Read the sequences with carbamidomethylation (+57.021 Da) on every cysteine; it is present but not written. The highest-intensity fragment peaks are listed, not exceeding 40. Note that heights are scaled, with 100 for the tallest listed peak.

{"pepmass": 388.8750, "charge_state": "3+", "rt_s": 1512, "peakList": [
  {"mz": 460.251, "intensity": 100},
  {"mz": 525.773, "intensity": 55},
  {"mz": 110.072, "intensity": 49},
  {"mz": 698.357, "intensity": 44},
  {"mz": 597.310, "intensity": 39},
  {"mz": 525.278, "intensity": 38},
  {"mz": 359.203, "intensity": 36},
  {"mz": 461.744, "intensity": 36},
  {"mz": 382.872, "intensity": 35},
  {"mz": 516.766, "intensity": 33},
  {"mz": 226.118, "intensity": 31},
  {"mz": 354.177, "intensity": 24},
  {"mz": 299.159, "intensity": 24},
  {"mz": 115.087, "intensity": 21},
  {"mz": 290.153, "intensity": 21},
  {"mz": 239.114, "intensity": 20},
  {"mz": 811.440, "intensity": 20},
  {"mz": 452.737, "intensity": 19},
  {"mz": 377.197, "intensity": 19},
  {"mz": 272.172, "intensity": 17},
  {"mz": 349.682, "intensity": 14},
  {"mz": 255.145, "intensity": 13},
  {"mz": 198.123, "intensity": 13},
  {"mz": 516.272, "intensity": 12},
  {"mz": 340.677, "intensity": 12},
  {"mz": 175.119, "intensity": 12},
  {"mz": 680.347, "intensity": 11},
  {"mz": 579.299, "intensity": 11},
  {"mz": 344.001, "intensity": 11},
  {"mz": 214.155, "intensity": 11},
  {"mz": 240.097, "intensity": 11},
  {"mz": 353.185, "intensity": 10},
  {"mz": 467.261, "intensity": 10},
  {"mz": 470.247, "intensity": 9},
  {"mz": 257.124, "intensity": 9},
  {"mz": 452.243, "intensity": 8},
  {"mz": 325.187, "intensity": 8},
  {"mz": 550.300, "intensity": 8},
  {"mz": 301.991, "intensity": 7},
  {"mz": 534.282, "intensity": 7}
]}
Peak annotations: 175.119 is y(1)+, 272.172 is y(2)+, 359.203 is y(3)+, 460.251 is y(4)+, 597.310 is y(5)+, 299.159 is y(5)++, 698.357 is y(6)+, 349.682 is y(6)++, 811.440 is y(7)+, 534.282 is y(9)++, 226.118 is b(2)+, 354.177 is b(3)+, 467.261 is b(4)+, 353.185 is b(6)++, 255.145 is y(2)-NH3+, 579.299 is y(5)-H2O+, 290.153 is y(5)-H2O++, 680.347 is y(6)-H2O+, 340.677 is y(6)-H2O++, 461.744 is y(8)-NH3++, 525.278 is y(9)-H2O++, 525.773 is y(9)-NH3++, 550.300 is b(5)-H2O+, 198.123 is a(2)+, 382.872 is prec-H2O+++, 239.114 is int(TH), 257.124 is int(QQ), 110.072 is H immonium
Interpretation: PQQITHTSPR
Est. probability: 99%
Theoretical neutral mass: 1163.6047 Da
Matched intensity: 81%
Protein match: Histone deacetylase complex subunit SAP130 (SAP130, Q9H0E3)
Location: 435-444

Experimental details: The sample comes from Homo sapiens. Fragmentation technique: HCD.